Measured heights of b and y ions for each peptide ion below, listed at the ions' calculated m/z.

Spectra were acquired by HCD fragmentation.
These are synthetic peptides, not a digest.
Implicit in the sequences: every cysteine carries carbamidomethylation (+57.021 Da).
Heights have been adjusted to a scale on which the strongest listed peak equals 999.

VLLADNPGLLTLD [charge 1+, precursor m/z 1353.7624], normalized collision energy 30
(213.16,120) = b2
(326.24,140) = b3
(461.26,60) = y4
(512.31,90) = b5
(626.35,240) = b6
(728.42,999) = y7
(780.43,280) = b8
(842.46,70) = y8
(893.51,320) = b9
(1006.59,110) = b10

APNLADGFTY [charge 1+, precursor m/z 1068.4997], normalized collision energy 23
(283.14,40) = b3
(396.22,240) = b4
(467.26,400) = b5
(582.29,519) = b6
(602.25,20) = y5
(639.31,170) = b7
(673.28,120) = y6
(786.38,999) = b8
(887.43,599) = b9
(900.41,100) = y8
(997.46,70) = y9

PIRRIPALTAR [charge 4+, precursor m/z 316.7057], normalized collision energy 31
(174.11,40) = y3(2+)
(175.12,929) = y1
(212.81,60) = b5(3+)
(245.17,40) = b6(3+)
(246.16,599) = y2
(262.18,430) = b4(2+)
(318.72,290) = b5(2+)
(347.20,999) = y3
(367.25,290) = b3
(402.76,949) = b7(2+)
(459.31,70) = b8(2+)
(460.29,100) = y4
(523.35,50) = b4
(733.48,30) = b6
(804.52,30) = b7